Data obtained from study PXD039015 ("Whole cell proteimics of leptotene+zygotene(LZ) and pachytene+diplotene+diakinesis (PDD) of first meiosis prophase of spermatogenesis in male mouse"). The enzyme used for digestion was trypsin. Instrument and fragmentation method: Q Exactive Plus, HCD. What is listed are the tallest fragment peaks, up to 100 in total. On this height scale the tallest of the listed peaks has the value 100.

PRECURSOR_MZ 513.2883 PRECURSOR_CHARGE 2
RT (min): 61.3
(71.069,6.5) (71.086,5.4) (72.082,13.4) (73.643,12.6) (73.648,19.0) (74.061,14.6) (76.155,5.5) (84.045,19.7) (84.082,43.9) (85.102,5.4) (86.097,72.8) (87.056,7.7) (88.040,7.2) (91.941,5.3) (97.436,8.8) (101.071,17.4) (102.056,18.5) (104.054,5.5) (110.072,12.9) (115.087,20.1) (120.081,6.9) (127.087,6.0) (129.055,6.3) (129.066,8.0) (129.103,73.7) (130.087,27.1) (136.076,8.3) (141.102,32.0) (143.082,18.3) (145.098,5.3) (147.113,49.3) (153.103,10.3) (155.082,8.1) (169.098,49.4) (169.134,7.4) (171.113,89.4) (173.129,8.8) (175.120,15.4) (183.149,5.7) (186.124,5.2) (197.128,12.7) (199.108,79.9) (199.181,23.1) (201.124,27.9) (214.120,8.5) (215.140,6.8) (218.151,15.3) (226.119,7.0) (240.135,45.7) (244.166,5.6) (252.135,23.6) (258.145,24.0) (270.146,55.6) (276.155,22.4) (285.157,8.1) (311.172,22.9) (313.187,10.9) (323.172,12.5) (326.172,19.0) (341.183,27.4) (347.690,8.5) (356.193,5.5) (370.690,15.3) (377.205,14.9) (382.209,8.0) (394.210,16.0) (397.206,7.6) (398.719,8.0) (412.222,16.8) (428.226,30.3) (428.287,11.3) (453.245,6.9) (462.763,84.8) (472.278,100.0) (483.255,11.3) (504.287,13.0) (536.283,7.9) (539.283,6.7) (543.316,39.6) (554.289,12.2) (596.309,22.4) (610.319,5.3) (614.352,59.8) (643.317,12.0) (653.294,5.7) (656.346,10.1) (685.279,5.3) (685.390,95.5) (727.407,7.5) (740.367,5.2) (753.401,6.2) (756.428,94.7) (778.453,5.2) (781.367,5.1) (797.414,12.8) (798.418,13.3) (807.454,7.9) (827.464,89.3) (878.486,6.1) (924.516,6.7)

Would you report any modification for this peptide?
No, none to report.

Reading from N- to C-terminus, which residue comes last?
Lysine [K].

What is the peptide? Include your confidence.
- TPAAAAAPVEK	very high, 99%

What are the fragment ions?
472.278 = y(4), 685.390 = y(7), 756.428 = y(8), 171.113 = a(2), 827.464 = y(9), 462.763 = y(10) 2+, 199.108 = b(2), 129.103 = y(1)-H2O, 614.352 = y(6), 270.146 = b(3), 169.098 = int PA, 147.113 = y(1), 240.135 = int PAA, 84.082 = imm(K-NH3), 543.316 = y(5), 141.102 = int PA-CO, 341.183 = b(4), 130.087 = y(1)-NH3, 258.145 = y(2)-H2O, 252.135 = b(3)-H2O, 311.172 = int PAAA, 276.155 = y(2), 115.087 = int AA-CO, 84.045 = imm(E-H2O), 326.172 = int PVE, 102.056 = imm(E), 143.082 = int AA, 412.222 = b(5), 394.210 = b(5)-H2O, 74.061 = a(1), 72.082 = imm(V), 197.128 = int PV, 323.172 = b(4)-H2O, 483.255 = b(6), 313.187 = a(4), 214.120 = int AAA, 285.157 = int AAAA, 382.209 = int PAAAA, 536.283 = b(7)-H2O, 397.206 = int APVE, 169.134 = int PV-CO, 453.245 = int PAAAAA, 924.516 = y(10)

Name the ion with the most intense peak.
The peak at m/z 472.278 is the ion y(4), which here means the last 4 residues (PVEK), charge 1+.

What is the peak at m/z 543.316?
What appears at m/z 543.316 is y(5), namely the last 5 residues (APVEK), charge 1+.

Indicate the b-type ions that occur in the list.
b2, b3, b4, b5 and b6.

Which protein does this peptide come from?
CAP-Gly domain-containing linker protein 1 (Clip1, Q922J3), residues 25 to 35.